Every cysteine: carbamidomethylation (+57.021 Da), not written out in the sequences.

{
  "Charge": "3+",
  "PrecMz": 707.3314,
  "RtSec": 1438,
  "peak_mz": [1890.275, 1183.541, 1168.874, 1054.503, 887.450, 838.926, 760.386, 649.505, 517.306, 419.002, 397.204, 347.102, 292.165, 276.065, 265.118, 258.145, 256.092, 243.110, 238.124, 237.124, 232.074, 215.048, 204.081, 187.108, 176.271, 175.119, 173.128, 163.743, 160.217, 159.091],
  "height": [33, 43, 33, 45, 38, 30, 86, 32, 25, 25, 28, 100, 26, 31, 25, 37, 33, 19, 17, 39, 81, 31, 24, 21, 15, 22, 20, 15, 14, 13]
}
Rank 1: ACDVSLYKEMYNEKNQK
Assignment confidence: good, 90%
Modifications: only the fixed ones; Theoretical neutral mass: 2118.9714 Da; Precursor mass error: +0.4 ppm; Matched intensity: 58%; Order not shown by the fragments: A1-C2, V4-K8, M10-Y11, N12-E13, K14-K17
Ions assigned:
internal VS 187.108
a2 204.081
b2 232.074
internal NQ 243.110
y2-NH3 258.145
internal CD 276.065
internal YK 292.165
b3 347.102
y4 517.306
y6 760.386
y14²⁺ 887.450
y8 1054.503
y9 1183.541

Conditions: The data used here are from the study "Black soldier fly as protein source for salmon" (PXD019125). Species sampled: Salmo salar. Recorded for this sample: material: skin mucus; time: 7 weeks of feeding. The digest was prepared with trypsin. Spectra from Q Exactive, fragmentation method HCD.